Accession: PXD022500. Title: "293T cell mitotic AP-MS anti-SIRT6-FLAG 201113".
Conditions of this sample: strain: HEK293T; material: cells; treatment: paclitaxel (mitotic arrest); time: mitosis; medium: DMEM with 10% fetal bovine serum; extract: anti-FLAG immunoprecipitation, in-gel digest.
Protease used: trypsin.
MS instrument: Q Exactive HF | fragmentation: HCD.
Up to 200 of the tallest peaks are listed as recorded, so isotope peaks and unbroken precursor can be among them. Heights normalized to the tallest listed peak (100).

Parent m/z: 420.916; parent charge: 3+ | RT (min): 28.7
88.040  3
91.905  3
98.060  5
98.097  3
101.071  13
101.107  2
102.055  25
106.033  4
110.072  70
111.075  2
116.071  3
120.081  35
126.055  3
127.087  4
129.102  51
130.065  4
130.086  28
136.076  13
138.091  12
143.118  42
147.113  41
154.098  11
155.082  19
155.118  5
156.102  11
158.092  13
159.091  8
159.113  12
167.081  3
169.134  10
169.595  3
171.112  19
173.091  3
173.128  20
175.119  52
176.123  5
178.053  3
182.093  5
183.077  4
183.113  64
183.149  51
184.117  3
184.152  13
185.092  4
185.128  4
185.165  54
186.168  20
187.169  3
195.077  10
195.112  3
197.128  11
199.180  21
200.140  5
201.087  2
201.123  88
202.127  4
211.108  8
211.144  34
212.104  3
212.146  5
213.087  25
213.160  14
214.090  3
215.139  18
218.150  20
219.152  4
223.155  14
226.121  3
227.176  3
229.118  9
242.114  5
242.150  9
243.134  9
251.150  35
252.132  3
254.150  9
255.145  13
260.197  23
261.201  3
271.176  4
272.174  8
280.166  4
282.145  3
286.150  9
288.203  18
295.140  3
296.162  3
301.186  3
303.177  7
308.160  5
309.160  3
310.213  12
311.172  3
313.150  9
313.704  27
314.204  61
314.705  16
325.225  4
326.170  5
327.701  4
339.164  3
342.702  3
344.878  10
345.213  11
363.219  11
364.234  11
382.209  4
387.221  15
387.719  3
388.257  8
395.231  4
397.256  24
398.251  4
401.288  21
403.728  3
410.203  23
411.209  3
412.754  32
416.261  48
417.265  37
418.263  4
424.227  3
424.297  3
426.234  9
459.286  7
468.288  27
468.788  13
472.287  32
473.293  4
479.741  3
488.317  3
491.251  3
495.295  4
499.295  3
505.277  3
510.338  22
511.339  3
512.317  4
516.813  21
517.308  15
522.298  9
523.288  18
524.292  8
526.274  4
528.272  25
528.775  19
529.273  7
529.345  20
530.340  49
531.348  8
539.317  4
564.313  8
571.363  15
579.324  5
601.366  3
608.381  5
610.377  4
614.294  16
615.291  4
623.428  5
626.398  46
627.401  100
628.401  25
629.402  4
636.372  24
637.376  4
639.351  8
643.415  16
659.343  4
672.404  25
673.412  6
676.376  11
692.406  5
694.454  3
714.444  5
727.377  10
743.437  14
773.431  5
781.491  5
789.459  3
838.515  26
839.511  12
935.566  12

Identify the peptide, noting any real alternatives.
1. EVPPGSAIIHIK [firm, 99%]

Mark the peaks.
* 101.107 = immonium K
* 102.055 = a1
* 110.072 = immonium H
* 111.075 = immonium H isotope
* 129.102 = y1-18
* 130.086 = y1-17
* 147.113 = y1
* 201.123 = a2
* 202.127 = a2 isotope
* 211.108 = b2-18
* 229.118 = b2
* 242.114 = int PGS
* 252.132 = int PPG
* 260.197 = y2
* 261.201 = y2 isotope
* 308.160 = b3-18
* 313.150 = int PGSA
* 326.170 = b3
* 339.164 = int PPGS
* 344.878 = y10(3+)
* 345.213 = y10(3+) isotope
* 364.234 = int IIH
* 397.256 = y3
* 410.203 = int PPGSA
* 411.209 = int PPGSA isotope
* 426.234 = int PGSAI
* 459.286 = y9-18(2+)
* 468.288 = y9(2+)
* 468.788 = y9(2+) isotope
* 510.338 = y4
* 511.339 = y4 isotope
* 516.813 = y10(2+)
* 523.288 = int PPGSAI
* 524.292 = int PPGSAI isotope
* 539.317 = int PGSAII
* 623.428 = y5
* 694.454 = y6
* 781.491 = y7
* 838.515 = y8
* 839.511 = y8 isotope
* 935.566 = y9